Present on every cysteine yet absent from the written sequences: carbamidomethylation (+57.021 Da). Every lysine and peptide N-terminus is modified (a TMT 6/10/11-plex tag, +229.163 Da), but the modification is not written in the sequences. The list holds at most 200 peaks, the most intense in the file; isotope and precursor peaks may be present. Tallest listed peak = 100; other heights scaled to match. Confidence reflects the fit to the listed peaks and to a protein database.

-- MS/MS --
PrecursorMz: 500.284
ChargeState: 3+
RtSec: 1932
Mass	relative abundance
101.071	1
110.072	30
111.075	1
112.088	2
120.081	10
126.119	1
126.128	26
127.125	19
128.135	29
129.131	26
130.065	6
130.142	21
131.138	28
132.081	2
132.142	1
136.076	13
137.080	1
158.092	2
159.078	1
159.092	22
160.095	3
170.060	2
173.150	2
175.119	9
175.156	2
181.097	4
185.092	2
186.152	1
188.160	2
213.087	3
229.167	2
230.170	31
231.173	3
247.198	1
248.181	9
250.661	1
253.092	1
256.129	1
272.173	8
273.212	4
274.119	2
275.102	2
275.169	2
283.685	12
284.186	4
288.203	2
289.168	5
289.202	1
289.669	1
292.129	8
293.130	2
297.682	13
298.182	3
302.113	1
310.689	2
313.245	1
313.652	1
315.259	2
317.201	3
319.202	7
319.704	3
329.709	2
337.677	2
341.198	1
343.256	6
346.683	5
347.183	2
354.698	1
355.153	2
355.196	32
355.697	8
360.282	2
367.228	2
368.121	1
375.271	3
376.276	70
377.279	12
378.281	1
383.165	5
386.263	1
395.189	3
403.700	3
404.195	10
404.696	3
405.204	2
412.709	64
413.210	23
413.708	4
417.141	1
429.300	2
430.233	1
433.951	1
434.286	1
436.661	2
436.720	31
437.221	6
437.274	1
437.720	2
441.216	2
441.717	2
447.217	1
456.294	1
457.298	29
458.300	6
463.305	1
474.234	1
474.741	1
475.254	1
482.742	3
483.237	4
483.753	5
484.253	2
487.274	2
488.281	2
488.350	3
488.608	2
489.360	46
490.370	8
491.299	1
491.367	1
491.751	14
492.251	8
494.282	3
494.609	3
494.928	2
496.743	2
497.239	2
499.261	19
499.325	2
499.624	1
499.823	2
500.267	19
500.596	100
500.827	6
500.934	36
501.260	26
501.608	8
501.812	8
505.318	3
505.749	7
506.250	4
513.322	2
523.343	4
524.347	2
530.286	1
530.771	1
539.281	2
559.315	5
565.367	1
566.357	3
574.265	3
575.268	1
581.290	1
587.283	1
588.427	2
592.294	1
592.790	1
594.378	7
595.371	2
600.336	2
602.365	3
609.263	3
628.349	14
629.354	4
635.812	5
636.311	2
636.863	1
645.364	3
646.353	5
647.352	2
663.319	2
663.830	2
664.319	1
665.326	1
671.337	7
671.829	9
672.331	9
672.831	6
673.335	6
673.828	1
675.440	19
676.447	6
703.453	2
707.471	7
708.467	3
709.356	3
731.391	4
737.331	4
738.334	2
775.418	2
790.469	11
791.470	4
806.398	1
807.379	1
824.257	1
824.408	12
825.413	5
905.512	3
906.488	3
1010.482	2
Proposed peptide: LNHN[Deamidated]DWIK (0.99)
Mods: deamidation on N4; Formula: C63[13C]8H109N15[15N]2O18; Theoretical neutral mass: 1497.8346 Da; Species: Mus musculus; Neutral mass: 1497.830 Da
Assignments: y1 = 376.28; y2 = 489.36; y3 = 675.44; y4 = 790.47; b1 = 343.26; b2 = 457.30; b3²⁺ = 297.68; b4²⁺ = 355.20; b5 = 824.41; b5²⁺ = 412.71; b6 = 1010.48; b6²⁺ = 505.75; y3-NH3²⁺ = 329.71; b3-NH3²⁺ = 289.17; b4-NH3²⁺ = 346.68; b5-H2O = 806.40; b5-NH3 = 807.38; b5-H2O²⁺ = 403.70; b5-NH3²⁺ = 404.20; b6-H2O²⁺ = 496.74; a1 = 315.26; a2 = 429.30; a3 = 566.36; p-H2O³⁺ = 494.28; p-NH3³⁺ = 494.61; internal HN[Deamidated] = 253.09; internal DW-CO = 274.12; internal DW = 302.11; internal HN[Deamidated]D = 368.12; internal N[Deamidated]DW = 417.14; imm H = 110.07; imm W = 159.09; cleaved tag = 230.17; reporter = 126.12; reporter = 126.13; reporter = 127.13; reporter = 128.14; reporter = 129.13; reporter = 130.14; reporter = 131.14; imm H isotope = 111.08; reporter isotope = 132.14; imm W isotope = 160.10; cleaved tag isotope = 231.17; b3-NH3²⁺ isotope = 289.67; b3²⁺ isotope = 298.18; b4-NH3²⁺ isotope = 347.18; b4²⁺ isotope = 355.70; y1 isotope = 377.28; y1 2nd isotope = 378.28; b5-NH3²⁺ isotope = 404.70; b5²⁺ isotope = 413.21; b5²⁺ 2nd isotope = 413.71; b2 isotope = 458.30; b6²⁺ isotope = 506.25; y3 isotope = 676.45; y4 isotope = 791.47; b5 isotope = 825.41

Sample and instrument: The sample was obtained from Mus musculus. Conditions of this sample: material: brain; tmt mix: wobbler and wild type; fraction: 12. Digestion was done with trypsin. Acquisition was done on Q Exactive.